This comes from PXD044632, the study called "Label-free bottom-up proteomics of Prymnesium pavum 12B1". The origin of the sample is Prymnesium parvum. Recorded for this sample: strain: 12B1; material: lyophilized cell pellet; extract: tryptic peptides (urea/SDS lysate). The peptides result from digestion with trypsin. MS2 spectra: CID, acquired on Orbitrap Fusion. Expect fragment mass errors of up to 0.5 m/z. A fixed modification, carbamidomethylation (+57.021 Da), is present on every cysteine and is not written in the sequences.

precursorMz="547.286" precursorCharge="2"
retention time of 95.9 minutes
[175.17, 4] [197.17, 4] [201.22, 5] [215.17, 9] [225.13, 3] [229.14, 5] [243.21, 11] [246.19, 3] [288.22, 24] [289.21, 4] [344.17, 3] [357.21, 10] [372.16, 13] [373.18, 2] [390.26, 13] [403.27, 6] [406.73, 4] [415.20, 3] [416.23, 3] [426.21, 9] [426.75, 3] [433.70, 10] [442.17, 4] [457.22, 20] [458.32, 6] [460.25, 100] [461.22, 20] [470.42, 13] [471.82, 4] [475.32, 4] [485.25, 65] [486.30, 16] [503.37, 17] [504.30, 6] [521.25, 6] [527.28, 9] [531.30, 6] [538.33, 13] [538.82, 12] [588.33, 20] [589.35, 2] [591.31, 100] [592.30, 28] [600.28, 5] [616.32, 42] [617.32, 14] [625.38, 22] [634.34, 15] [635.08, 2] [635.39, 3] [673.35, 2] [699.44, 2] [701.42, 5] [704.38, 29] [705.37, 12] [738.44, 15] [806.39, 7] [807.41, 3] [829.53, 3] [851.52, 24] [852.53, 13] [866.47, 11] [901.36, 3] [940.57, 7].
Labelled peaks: {"y1": 175.17, "a2": 215.17, "b2-H2O": 225.13, "b2": 243.21, "y2": 288.22, "b3-H2O": 372.16, "b3": 390.26, "y3": 403.27, "y7²⁺": 426.21, "y4-H2O": 442.17, "y4": 460.25, "y4+i": 461.22, "a4": 475.32, "b4-H2O": 485.25, "b4-H2O+i": 486.30, "b4": 503.37, "b4+i": 504.30, "p-H2O²⁺": 538.33, "y5": 591.31, "y5+i": 592.30, "b5-H2O": 616.32, "b5-H2O+i": 617.32, "b5": 634.34, "b6-H2O": 673.35, "y6": 704.38, "y6+i": 705.37, "b7": 806.39, "b7+i": 807.41, "y7": 851.52, "y7+i": 852.53}
Proposed sequence: ELFIMGDIR
Reliability: high
Modified residues: none | Explained intensity: 73% | Bond coverage: 7 of 8 | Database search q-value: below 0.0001 | Protein: Acetyl-CoA carboxylase (AB1Y20_014521, A0AB34IBJ9) | Protein positions: 547-555 | Neutral mass: 1092.557 Da | Stretches of unproven order: E1-L2